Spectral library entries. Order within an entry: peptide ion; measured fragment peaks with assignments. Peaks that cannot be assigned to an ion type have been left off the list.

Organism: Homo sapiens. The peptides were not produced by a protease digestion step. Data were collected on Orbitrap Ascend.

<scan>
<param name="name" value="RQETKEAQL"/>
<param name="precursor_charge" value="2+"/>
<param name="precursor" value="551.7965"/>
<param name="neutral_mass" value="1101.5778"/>
<mz_array>242.1496 243.1339 377.6951 414.2102 422.2198 477.2445 515.2574 542.7893 543.2831 643.3548 754.3853 772.3959 843.4334 954.4648 971.4916 1102.5833</mz_array>
<intensity_array>2 1 1 2 1 1 3 2 13 3 1 3 5 4 6 100</intensity_array>
<ann>"y2-H2O" "y2-NH3" "b6-H2O++" "b3" "b7++" "b8-H2O++" "b4" "parent-H2O++" "parent-NH3++" "b5" "b6-H2O" "b6" "b7" "b8-NH3" "b8" "parent"</ann>
</scan>
Match probability: 0.99